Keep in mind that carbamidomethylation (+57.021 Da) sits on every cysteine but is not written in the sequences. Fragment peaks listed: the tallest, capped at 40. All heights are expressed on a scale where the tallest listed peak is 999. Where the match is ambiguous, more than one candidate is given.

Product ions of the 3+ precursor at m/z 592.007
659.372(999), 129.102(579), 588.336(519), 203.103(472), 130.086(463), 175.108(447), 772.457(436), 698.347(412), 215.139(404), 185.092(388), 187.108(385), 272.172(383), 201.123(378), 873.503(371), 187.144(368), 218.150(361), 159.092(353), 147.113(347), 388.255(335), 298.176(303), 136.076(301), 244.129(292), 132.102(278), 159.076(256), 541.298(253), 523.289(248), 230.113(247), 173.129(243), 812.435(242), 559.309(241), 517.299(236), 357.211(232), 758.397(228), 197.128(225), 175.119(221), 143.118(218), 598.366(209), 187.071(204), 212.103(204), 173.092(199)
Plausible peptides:
#1 TTLTAAITQTLAAEGLAK, 99%
Bonds covered: 10 of 17 | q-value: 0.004 | Measured neutral mass: 1772.999 Da
Ion assignments: [(147.11, "y1"), (218.15, "y2"), (388.26, "y4"), (517.30, "y5"), (588.34, "y6"), (659.37, "y7"), (772.46, "y8"), (873.50, "y9"), (203.10, "b2"), (559.31, "b6"), (129.10, "y1-H2O"), (130.09, "y1-NH3"), (201.12, "y2-NH3"), (185.09, "b2-H2O"), (298.18, "b3-H2O"), (541.30, "b6-H2O"), (175.11, "a2"), (159.08, "internal EG-CO"), (173.09, "internal TA"), (187.07, "internal EG"), (187.14, "internal TL-CO"), (197.13, "internal TL-H2O"), (212.10, "internal TQ-H2O"), (215.14, "internal TL"), (230.11, "internal TQ"), (244.13, "internal TAA"), (357.21, "internal LTAA")]

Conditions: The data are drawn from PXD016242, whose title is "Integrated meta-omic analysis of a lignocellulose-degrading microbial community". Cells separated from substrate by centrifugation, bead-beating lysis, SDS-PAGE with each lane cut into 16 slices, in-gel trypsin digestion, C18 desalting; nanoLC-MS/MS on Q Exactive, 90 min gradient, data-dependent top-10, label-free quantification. Conditions of this sample: organism: SEM1b microbial consortium (Ruminiclostridium thermocellum, Coprothermobacter proteolyticus, Methanothermobacter thermautotrophicus and others); material: cells from culture; medium: spruce cellulose medium; time: 23 h. The proteins were cleaved with trypsin. MS instrument: Q Exactive | fragmentation: HCD.